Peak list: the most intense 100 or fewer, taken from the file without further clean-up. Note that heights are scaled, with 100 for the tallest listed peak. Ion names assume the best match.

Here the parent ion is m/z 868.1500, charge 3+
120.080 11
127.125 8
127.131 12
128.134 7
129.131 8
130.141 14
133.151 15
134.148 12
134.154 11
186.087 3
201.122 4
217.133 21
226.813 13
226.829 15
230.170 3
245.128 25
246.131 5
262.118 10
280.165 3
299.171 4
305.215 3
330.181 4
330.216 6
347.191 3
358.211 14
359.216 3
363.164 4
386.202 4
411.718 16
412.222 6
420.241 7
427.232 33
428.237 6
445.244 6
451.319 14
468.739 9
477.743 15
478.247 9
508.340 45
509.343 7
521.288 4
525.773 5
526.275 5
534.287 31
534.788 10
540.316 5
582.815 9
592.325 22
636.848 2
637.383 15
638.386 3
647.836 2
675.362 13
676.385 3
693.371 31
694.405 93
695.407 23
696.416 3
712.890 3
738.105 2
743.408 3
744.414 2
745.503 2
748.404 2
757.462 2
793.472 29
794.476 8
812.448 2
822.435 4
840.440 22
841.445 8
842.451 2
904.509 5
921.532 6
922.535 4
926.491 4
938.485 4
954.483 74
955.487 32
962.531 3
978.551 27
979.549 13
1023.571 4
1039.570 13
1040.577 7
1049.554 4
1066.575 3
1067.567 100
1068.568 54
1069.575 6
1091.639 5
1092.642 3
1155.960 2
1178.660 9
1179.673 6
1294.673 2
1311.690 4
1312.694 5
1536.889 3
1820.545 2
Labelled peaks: 1067.567 is b7, 694.405 is y4, 954.483 is b6, 1068.568 is b7 isotope, 508.340 is y2, 955.487 is b6 isotope, 693.371 is b4, 793.472 is y5, 978.551 is y7, 245.128 is internal PF, 695.407 is y4 isotope, 840.440 is b5, 592.325 is b3, 217.133 is internal PF-CO, 133.151 is tag reporter, 637.383 is y3, 451.319 is y1, 130.141 is tag reporter, 358.211 is internal LPF, 979.549 is y7 isotope, 1039.570 is a7, 675.362 is b4-H2O, 134.148 is tag reporter, 127.131 is tag reporter, 134.154 is tag reporter, 120.080 is F immonium, 262.118 is internal FN, 1178.660 is y9, 794.476 is y5 isotope, 841.445 is b5 isotope, 127.125 is tag reporter, 129.131 is tag reporter, 128.134 is tag reporter, 1040.577 is a7 isotope, 420.241 is b1, 509.343 is y2 isotope, 445.244 is internal PFIS, 1069.575 is b7 2nd isotope, 921.532 is y6, 1179.673 is y9 isotope, 1091.639 is y8, 904.509 is y6-NH3, 1312.694 is b9 isotope, 246.131 is internal PF isotope, 926.491 is a6, 521.288 is b2, 386.202 is internal SLGQ, 822.435 is b5-H2O, 1311.690 is b9, 1049.554 is b7-H2O, 922.535 is y6 isotope, 201.122 is internal IS, 363.164 is internal TFN, 299.171 is internal LGQ, 305.215 is cleaved tag, 638.386 is y3 isotope, 1092.642 is y8 isotope, 359.216 is internal LPF isotope, 186.087 is internal GQ, 696.416 is y4 2nd isotope, 842.451 is b5 2nd isotope, 812.448 is a5
ID: [TMTpro]-DTATFNLPFISLGQVGEGK[TMTpro] 99%
Modifications: a TMTpro tag on the N-terminus and a TMTpro tag on K19; Calculated monoisotopic mass: 2601.4299 Da; Mass error: -0.7 ppm; Matched intensity: 79%; Cleavages seen: 17 of 18; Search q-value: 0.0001; Order taken from the database: P8-F9

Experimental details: The sample was digested using trypsin. Source instrument: Orbitrap Fusion Lumos.